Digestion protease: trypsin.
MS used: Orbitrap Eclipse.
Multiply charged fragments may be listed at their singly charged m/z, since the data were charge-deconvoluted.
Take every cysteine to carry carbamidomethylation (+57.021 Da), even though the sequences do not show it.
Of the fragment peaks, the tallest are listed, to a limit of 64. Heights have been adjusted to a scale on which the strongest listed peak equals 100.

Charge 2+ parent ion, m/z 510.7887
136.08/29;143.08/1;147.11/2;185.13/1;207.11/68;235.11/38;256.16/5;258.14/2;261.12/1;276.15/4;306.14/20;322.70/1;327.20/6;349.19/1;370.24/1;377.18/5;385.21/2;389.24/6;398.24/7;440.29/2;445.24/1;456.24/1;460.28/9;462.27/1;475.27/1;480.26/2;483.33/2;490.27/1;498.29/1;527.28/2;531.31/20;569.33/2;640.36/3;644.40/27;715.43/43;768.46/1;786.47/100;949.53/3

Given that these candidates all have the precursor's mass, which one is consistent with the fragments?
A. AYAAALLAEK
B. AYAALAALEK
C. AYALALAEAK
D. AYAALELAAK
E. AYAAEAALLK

Option B. b and y ions that find a matching peak: 12 for A, 15 for B, 9 for C, 12 for D and 10 for E.

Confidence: near certain, 99%
Assigned peaks: 786.47 y8, 207.11 a2, 715.43 y7, 235.11 b2, 136.08 Imm-Y, 644.40 y6, 531.31 y5, 306.14 b3, 460.28 y4, 389.24 y3, 327.20 internal AALA, 377.18 b4, 256.16 internal AAL, 276.15 y2, 949.53 y9, 258.14 y2-H2O, 385.21 internal AALE, 147.11 y1, 475.27 y9²⁺, 185.13 internal AL, 349.19 a4, 462.27 a5, 490.27 b5, 143.08 internal AA, 322.70 y6²⁺, 768.46 y8-H2O